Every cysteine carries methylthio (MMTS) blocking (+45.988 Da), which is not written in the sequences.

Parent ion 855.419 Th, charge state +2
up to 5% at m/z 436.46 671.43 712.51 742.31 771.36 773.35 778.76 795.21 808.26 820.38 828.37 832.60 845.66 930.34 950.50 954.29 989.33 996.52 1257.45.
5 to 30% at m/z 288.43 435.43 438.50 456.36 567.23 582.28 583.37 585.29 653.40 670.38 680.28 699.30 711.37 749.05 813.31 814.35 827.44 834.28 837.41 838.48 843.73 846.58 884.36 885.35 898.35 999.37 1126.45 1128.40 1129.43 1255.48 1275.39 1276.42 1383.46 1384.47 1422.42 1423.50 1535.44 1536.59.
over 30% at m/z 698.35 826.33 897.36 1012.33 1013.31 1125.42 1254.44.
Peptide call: GGVLEEIDADEFFLR - near certain, 99%
Mods: none
Molecular formula: C77H116N18O26
From protein: Uncharacterized protein (BEMITA_LOCUS8609, A0A9P0AFT7)
Residues: 627-641
Taxon: Bemisia tabaci
Measured neutral mass: 1708.823 Da
Order not fixed by the main ion series: G1-V3
Matched peaks: 435.43 = y3 | 582.28 = y4 | 711.37 = y5 | 826.33 = y6 | 897.36 = y7 | 1012.33 = y8 | 1125.42 = y9 | 1254.44 = y10 | 1383.46 = y11 | 749.05 = y12²⁺ | 456.36 = b5 | 585.29 = b6 | 698.35 = b7 | 813.31 = b8 | 884.36 = b9 | 999.37 = b10 | 1128.40 = b11 | 1275.39 = b12 | 1422.42 = b13 | 1535.44 = b14 | 808.26 = y6-H2O | 567.23 = b6-H2O | 680.28 = b7-H2O | 795.21 = b8-H2O | 1257.45 = b12-H2O | 670.38 = a7 | 846.58 = prec-H2O²⁺ | 436.46 = y3 isotope | 583.37 = y4 isotope | 699.30 = b7 isotope | 712.51 = y5 isotope | 814.35 = b8 isotope | 827.44 = y6 isotope | 885.35 = b9 isotope | 898.35 = y7 isotope | 1013.31 = y8 isotope | 1126.45 = y9 isotope | 1129.43 = b11 isotope | 1255.48 = y10 isotope | 1276.42 = b12 isotope | 1384.47 = y11 isotope | 1423.50 = b13 isotope | 1536.59 = b14 isotope

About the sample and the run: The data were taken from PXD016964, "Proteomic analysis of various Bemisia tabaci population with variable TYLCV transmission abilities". The specimen is from Bemisia tabaci. Sample conditions: material: whole adult insects; medium: cotton seedlings. Enzyme: trypsin. MS/MS acquired on LTQ Orbitrap Velos. Fragments were measured at unit resolution, so match them within 0.5 m/z.